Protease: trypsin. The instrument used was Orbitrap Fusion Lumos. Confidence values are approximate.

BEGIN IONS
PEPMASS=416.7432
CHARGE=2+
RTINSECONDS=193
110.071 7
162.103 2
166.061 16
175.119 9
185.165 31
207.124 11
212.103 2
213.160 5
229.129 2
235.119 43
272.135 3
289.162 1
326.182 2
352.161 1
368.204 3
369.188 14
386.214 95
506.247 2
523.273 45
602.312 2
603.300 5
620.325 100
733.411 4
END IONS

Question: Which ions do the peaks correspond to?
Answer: y(1) +R at 175.119; y(2) +N at 289.162; y(3) +P at 386.214; y(4) +H at 523.273; y(5) +P at 620.325; y(6) +L at 733.411; b(2) +VL at 213.160; y(2)-NH3 at 272.135; y(3)-H2O at 368.204; y(3)-NH3 at 369.188; y(4)-NH3 at 506.247; y(5)-NH3 at 603.300; a(2) at 185.165; internal-PH-CO at 207.124; internal-PN at 212.103; internal-PH at 235.119; imm H at 110.071

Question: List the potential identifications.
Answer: VLPHPNR (very high, 99%)